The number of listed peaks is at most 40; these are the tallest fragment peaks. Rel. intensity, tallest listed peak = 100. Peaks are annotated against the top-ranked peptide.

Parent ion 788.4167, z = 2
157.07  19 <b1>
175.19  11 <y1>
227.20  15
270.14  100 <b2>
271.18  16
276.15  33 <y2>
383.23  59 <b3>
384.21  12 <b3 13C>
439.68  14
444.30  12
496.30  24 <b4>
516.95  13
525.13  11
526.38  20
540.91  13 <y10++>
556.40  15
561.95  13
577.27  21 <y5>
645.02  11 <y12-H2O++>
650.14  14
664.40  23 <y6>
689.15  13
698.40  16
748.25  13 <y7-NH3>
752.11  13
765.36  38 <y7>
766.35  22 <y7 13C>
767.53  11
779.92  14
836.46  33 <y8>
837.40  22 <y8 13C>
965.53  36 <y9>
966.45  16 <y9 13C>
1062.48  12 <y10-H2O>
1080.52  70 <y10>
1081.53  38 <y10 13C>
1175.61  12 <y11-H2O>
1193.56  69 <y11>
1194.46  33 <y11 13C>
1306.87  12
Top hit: [Carbamyl]-ILILDEATSSVDTR, probability 45%; or [Carbamyl]-LLILDEATSSVDTR, probability 45%
The I/L forms fit the peaks equally well.

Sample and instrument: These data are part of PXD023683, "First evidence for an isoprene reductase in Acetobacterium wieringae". Sample conditions: organism: enrichment culture (Acetobacterium wieringae and Comamonas sp.); material: cells; medium: H2/bicarbonate minimal medium; treatment: no isoprene; time: 10 days. Proteolysis: trypsin. MS instrument: Orbitrap Fusion Lumos | fragmentation: HCD. The fragment scans are low resolution (about ±0.5 m/z).